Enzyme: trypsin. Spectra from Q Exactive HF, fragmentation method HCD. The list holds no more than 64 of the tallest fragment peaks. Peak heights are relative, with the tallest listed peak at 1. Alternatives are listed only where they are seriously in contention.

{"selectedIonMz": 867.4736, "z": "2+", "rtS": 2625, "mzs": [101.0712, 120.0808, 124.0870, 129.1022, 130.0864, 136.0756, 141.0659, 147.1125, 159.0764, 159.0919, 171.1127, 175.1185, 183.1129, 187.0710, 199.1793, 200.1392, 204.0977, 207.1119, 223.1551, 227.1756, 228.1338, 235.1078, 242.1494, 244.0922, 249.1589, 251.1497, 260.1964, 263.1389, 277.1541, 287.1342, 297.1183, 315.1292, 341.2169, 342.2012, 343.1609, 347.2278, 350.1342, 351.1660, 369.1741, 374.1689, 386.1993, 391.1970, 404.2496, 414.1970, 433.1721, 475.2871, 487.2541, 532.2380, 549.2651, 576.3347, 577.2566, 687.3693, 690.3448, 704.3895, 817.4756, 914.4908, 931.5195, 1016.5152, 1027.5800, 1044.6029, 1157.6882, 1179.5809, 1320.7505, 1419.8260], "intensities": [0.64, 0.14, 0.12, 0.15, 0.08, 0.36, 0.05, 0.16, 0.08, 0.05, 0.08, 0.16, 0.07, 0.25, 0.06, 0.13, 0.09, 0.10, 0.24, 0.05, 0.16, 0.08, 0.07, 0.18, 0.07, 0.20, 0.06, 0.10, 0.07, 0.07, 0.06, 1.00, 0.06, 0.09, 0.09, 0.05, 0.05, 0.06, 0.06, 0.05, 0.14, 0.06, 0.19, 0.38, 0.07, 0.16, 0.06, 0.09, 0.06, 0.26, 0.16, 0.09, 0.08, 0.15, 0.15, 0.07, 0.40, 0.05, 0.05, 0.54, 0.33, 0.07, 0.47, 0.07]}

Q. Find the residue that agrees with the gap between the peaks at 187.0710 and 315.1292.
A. The spacing of 128.0582 matches glutamine (Q), whose residue mass is 128.0586.

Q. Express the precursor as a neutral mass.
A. 1732.933 Da = 2 × (m/z − 1.00728).

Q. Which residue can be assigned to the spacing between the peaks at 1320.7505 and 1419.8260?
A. Gap of 99.0755 observed, consistent with residue mass 99.0684 for valine (V).

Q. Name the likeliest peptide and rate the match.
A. {"ADQVYILNLQTAGSLK": "99%"}

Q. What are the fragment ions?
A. 101.07 immonium Q, 129.10 y1-H2O, 130.09 y1-NH3, 136.08 immonium Y, 147.11 y1, 159.08 a2, 187.07 b2, 199.18 int. IL-CO, 200.14 int. QV-CO, 227.18 int. IL, 228.13 int. QV, 242.15 int. LQ, 244.09 int. DQ, 249.16 int. YI-CO, 260.20 y2, 263.14 int. VY, 277.15 int. YI, 287.13 a3, 297.12 b3-H2O, 315.13 b3, 341.22 int. ILN, 343.16 int. DQV, 347.23 y3, 391.20 int. QVY, 404.25 y4, 414.20 b4, 475.29 y5, 549.27 a5, 576.33 y6, 577.26 b5, 687.37 y7-NH3, 690.34 b6, 704.39 y7, 817.48 y8, 914.49 y9-NH3, 931.52 y9, 1027.58 y10-NH3, 1044.60 y10, 1157.69 y11, 1320.75 y12, 1419.83 y13

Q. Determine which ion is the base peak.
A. m/z 315.1292 is assigned as b3, that is, the first 3 residues (ADQ), charge 1+.

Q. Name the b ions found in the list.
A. b2, b3, b4, b5 and b6.